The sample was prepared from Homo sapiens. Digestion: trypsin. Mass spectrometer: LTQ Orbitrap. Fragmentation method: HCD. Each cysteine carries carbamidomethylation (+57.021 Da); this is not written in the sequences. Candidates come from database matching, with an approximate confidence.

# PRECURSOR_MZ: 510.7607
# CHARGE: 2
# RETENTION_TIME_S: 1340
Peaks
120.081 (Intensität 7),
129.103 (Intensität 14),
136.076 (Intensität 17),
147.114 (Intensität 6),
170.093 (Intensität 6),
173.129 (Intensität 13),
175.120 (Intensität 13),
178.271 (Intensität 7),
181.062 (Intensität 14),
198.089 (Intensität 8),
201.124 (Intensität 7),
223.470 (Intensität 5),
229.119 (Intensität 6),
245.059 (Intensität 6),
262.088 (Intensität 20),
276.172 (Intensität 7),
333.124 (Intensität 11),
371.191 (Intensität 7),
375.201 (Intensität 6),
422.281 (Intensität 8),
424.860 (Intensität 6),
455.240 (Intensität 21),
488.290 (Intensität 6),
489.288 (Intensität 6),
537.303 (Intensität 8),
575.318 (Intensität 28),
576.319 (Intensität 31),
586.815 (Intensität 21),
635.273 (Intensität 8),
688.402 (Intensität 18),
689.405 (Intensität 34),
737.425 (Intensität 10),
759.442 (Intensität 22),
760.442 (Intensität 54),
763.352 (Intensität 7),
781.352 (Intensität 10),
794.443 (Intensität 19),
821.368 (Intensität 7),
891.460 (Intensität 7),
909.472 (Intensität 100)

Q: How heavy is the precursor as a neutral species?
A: Computed: 1019.507 Da. Method: (m/z − 1.00728) × 2.

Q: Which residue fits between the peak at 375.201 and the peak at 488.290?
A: Observed difference: 113.089. Matching residue: leucine or isoleucine (L/I). Residue mass: 113.084.

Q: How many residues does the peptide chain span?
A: Its length is 9 residues.

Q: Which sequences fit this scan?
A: {"NM[Oxidation]ALSIAER": "high, 99%"}

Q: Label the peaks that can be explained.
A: 175.120 (y1), 198.089 (b2-CH4SO), 245.059 (b2-NH3), 262.088 (b2), 333.124 (b3), 375.201 (y3), 488.290 (y4), 575.318 (y5), 688.402 (y6), 759.442 (y7)

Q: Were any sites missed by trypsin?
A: There are none.

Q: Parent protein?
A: Nuclear pore complex protein Nup93 (NUP93, Q8N1F7), residues 665 to 673.

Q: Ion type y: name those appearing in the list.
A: y1, y3, y4, y5, y6 and y7.